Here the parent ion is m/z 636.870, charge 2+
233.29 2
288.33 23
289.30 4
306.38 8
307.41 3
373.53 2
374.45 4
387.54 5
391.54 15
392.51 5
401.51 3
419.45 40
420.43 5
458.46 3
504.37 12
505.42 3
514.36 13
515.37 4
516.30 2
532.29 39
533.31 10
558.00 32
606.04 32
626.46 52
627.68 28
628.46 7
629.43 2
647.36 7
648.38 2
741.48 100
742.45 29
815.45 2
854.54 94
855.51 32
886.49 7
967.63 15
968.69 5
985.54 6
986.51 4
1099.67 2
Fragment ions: 647.36 is y5, 815.45 is y7, 886.49 is y8, 458.46 is b5, 626.46 is b7, 648.38 is y5 iso1
Potential peptides:
  TATLAAPSKTRR (0.75)
  something unlisted (0.25)
Neutral mass: 1271.725 Da

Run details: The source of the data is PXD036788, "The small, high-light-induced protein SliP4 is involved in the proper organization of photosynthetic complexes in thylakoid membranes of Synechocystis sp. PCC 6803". The origin of the sample is Synechocystis sp. PCC 6803. The peptides come from proteins digested with trypsin. Instrument | LTQ Orbitrap Velos. Fragments were measured at unit resolution, so match them within 0.5 m/z.